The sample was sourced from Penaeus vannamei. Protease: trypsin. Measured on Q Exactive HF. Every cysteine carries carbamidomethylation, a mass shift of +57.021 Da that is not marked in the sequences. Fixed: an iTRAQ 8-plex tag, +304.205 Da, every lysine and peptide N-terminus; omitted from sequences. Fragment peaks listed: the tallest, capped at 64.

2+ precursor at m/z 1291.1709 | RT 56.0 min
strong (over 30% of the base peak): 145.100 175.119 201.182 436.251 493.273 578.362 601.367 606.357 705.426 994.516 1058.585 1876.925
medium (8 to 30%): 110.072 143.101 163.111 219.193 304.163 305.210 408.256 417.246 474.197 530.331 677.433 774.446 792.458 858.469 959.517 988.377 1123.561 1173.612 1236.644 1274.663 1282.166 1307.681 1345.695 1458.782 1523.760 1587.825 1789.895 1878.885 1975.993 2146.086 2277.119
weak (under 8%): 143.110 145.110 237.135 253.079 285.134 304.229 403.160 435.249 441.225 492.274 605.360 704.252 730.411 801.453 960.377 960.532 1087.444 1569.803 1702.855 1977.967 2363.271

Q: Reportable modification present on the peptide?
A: No modifications to list.

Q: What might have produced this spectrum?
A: MGLVSSDELATDVTGAEALLER
P(correct): 99%

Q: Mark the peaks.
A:
436.251: b(1)
606.357: b(3)
705.426: b(4)
493.273: b(2)
1058.585: y(10)
175.119: y(1)
578.362: a(3)
994.516: b(7)
601.367: y(5)
1876.925: y(18)
1345.695: y(13)
1587.825: y(15)
1274.663: y(12)
1123.561: b(8)
408.256: a(1)
959.517: y(9)
792.458: b(5)
1236.644: b(9)
858.469: y(8)
1282.166: p-H2O++
2146.086: y(21)
1458.782: y(14)
1173.612: y(11)
1975.993: y(19)
1307.681: b(10)
1523.760: b(12)
677.433: a(4)
1789.895: y(17)
417.246: y(3)
530.331: y(4)
774.446: b(5)-H2O
304.163: y(2)
1702.855: y(16)
730.411: y(6)
801.453: y(7)
1569.803: y(15)-H2O

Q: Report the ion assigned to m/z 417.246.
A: m/z: 417.246 | Ion: y(3) | Description: the last 3 residues (LER), charge 1+

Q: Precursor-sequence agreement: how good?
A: m/z calculated: 1291.1703. Resulting error: +0.5 ppm.

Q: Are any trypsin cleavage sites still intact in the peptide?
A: No site was missed.

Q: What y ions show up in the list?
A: y1, y2, y3, y4, y5, y6, y7, y8, y9, y10, y11, y12, y13, y14, y15, y16, y17, y18, y19 and y21.